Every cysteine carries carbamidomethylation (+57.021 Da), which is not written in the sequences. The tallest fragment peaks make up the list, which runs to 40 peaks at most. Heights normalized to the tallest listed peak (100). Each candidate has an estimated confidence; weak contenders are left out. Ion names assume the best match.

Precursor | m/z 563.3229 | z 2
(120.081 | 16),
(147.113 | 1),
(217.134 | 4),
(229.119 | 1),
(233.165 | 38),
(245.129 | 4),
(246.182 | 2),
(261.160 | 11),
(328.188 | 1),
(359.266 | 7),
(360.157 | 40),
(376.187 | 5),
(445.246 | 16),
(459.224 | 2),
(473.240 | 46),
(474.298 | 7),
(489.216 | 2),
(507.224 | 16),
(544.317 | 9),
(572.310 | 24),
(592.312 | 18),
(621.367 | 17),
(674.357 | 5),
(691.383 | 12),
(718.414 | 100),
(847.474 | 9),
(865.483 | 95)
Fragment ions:
120.081	immonium F
147.113	y1
217.134	internal FP-CO
229.119	internal DL
233.165	a2
245.129	internal FP
246.182	y2
261.160	b2
328.188	internal DLV
359.266	y3
360.157	internal PFD
376.187	internal FDL
473.240	internal PFDL
474.298	y4
507.224	internal FPFD
572.310	internal PFDLV
621.367	y5
718.414	y6
847.474	y7-H2O
865.483	y7
Match: FIFPFDLVK
ID confidence: 99%
Mods: none | Calculated mass: 1124.6270 Da | Mass error: +3.8 ppm | Matched intensity: 88% | Backbone bonds with an ion: 7 of 8 | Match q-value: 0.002 | Source protein: Rhoptry protein ROP2A (BN1205_030050, B9QMZ2) | Organism: Toxoplasma gondii | Order taken from the database: F1-I2

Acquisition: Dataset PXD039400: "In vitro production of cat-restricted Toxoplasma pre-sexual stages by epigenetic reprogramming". Species in the dataset: Homo sapiens and Toxoplasma gondii RH. Sample conditions: strain: RH AP2XII-1 mAID / AP2XI-2 mAID; material: infected human foreskin fibroblast cells; genotype: AP2XII-1 and AP2XI-2 conditional double knockdown (auxin-inducible degron); treatment: indole-3-acetic acid (AP2 depletion); time: 48 h; medium: DMEM with 10% fetal bovine serum. Protein digestion was performed with trypsin. The instrument in this experiment was Q Exactive HF.